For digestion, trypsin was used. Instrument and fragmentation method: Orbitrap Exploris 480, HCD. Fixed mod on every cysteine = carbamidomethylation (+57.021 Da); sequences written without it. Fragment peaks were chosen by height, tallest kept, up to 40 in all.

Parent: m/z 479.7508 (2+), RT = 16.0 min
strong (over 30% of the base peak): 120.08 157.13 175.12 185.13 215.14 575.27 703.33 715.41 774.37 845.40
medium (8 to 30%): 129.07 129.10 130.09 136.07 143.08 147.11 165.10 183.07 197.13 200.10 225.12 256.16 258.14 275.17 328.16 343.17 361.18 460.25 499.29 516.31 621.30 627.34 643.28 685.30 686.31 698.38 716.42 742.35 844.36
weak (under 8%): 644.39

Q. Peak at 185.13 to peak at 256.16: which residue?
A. The spacing comes out at 71.03. That corresponds to alanine (A), residue mass 71.04.

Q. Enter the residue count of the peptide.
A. 9 residues.

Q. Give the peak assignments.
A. 175.12 -> y1+ +R; 361.18 -> y3+ +AD; 460.25 -> y4+ +V; 575.27 -> y5+ +D; 703.33 -> y6+ +Q; 774.37 -> y7+ +A; 845.40 -> y8+ +A; 185.13 -> b2+ +LA; 256.16 -> b3+ +A; 686.31 -> y6-NH3+; 343.17 -> y6-H2O++; 157.13 -> a2+; 143.08 -> int(AA); 200.10 -> int(AQ)

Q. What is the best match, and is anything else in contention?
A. LAAQDVADR (99%)

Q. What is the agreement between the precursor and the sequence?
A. m/z calculated: 479.7513. Resulting error: -0.9 ppm.

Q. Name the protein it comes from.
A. Small ribosomal subunit protein uS11 (rps-14, P48150), residues 77 to 85.

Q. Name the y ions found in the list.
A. y1, y3, y4, y5, y6, y7 and y8.

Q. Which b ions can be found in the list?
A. b2 and b3.